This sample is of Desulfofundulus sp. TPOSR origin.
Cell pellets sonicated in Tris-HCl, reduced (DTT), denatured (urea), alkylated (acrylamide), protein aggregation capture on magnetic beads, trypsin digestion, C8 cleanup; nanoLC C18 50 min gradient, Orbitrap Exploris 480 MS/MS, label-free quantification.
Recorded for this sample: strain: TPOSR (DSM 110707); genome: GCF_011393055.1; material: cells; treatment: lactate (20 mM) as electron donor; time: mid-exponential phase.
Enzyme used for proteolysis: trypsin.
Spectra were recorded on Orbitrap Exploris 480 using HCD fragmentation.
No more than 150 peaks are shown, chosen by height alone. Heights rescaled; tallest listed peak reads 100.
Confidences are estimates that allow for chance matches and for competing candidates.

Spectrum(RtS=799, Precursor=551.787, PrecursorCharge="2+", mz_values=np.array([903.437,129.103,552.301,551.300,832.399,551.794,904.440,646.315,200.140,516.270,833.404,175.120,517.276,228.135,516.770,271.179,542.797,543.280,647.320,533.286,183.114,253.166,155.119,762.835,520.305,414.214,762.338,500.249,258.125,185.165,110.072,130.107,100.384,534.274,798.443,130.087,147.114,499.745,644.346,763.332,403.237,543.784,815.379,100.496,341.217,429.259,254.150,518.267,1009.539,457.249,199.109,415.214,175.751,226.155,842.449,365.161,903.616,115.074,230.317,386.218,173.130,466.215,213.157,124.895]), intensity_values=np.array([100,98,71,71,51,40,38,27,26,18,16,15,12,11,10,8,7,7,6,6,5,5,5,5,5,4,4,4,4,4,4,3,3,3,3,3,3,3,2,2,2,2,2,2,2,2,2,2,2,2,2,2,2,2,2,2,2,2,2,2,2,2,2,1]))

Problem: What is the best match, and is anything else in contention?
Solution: {"AKAWENVER": "99%"}

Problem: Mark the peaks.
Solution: 903.44 y7, 832.40 y6, 904.44 y7 isotope, 646.32 y5, 200.14 b2, 516.27 y8 2+, 833.40 y6 isotope, 175.12 y1, 517.28 y8 2+ 2nd isotope, 516.77 y8 2+ isotope, 271.18 b3, 543.28 precursor-NH3 2+, 647.32 y5 isotope, 183.11 b2-NH3, 253.17 b3-H2O, 500.25 y4-NH3, 258.13 int. AW, 403.24 y3, 543.78 precursor-NH3 2+ isotope, 815.38 y6-NH3, 254.15 b3-NH3, 386.22 int. KAW